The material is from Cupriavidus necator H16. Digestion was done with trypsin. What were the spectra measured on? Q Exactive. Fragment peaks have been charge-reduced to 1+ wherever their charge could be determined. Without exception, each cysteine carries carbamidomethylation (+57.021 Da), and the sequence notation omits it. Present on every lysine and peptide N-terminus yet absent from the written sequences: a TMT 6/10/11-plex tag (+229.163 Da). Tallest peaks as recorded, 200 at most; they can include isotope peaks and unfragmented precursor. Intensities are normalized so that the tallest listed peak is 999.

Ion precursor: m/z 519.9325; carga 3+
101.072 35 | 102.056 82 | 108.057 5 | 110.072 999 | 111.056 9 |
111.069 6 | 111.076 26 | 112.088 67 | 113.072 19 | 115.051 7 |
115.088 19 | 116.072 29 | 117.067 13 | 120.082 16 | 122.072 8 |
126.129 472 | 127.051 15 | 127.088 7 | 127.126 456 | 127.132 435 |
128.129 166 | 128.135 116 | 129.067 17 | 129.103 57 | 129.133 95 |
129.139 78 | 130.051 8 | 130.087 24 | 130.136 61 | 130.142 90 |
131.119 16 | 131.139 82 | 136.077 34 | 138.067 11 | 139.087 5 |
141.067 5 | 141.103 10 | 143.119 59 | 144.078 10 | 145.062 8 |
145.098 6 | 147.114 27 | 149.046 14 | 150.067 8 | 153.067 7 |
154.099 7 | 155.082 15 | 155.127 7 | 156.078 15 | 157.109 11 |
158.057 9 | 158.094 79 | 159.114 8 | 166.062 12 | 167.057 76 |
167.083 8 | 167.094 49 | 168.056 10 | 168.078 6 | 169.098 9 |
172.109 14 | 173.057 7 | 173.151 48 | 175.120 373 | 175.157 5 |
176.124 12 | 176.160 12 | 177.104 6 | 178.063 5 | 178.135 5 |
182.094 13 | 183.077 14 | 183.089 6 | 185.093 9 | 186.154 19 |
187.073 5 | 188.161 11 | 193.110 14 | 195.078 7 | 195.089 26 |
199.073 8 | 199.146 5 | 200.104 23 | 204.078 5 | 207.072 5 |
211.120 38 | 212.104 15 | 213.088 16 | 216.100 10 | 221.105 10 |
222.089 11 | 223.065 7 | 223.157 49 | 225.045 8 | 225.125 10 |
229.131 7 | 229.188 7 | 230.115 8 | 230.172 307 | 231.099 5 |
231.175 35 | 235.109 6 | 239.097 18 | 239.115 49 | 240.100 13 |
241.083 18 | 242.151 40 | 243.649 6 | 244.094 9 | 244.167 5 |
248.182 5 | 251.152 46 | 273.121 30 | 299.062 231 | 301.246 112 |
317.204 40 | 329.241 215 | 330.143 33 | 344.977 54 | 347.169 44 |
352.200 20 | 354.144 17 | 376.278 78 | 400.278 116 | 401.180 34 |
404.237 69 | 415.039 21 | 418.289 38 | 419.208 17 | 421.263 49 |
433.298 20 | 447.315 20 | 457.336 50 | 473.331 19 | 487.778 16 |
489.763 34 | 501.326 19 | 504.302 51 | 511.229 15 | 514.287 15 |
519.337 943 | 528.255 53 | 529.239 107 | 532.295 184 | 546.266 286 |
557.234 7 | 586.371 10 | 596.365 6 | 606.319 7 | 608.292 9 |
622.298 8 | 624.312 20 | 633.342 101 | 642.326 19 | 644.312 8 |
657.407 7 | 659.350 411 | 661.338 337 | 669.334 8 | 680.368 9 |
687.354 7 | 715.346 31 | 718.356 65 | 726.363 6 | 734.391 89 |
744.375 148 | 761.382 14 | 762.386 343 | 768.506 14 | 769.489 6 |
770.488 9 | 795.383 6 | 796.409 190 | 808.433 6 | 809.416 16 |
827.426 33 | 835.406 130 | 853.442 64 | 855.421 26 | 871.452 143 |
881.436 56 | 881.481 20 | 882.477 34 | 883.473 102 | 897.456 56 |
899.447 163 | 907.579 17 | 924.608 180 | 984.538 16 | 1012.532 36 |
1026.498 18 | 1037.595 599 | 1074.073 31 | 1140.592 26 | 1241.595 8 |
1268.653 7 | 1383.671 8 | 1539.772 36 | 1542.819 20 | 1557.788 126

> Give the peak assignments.
101.072 Imm-Q, 102.056 Imm-E, 110.072 Imm-H, 111.076 Imm-H isotope, 112.088 Imm-R-17, 126.129 reporter, 127.126 reporter, 127.132 reporter, 128.129 reporter, 128.135 reporter, 129.067 AG internal, 129.133 reporter, 129.139 reporter, 130.136 reporter, 130.142 reporter, 131.139 reporter, 145.062 GD-28 internal, 157.109 y1-18, 158.094 y1-17, 172.109 QA-28 internal, 173.057 GD internal, 175.120 y1, 176.124 y1 isotope, 200.104 QA internal, 211.120 TH-28 internal, 213.088 ET-18 internal, 216.100 SQ internal, 221.105 TH-18 internal, 223.157 HL-28 internal, 230.172 whole tag, 231.099 ET internal, 231.175 whole tag isotope, 239.115 TH internal, 242.151 LQ internal, 244.094 AGD internal, 251.152 HL internal, 273.121 y2-17, 317.204 b1, 330.143 y3-17, 347.169 y3, 352.200 THL internal, 401.180 y4-17, 404.237 b2, 504.302 a3, 514.287 b3-18, 528.255 y5-18, 529.239 y5-17, 532.295 b3, 546.266 y5, 606.319 b9^2+, 633.342 a4, 642.326 y6-17, 644.312 b4-17, 659.350 y6, 661.338 b4, 734.391 a5, 744.375 b5-18, 762.386 b5, 796.409 y7, 871.452 a6, 881.436 b6-18, 897.456 y8, 899.447 b6, 984.538 a7, 1012.532 b7, 1026.498 y9, 1140.592 b8, 1241.595 y11, 1268.653 b10, 1383.671 b11, 1557.788 precursor

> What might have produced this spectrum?
SSQETHLQAGDR
How sure: firm, 99%

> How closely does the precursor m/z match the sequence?
Taking 519.9321 as the calculated m/z, the error equals +0.7 ppm.

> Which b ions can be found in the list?
b1, b2, b3, b4, b5, b6, b7, b8, b9, b10 and b11.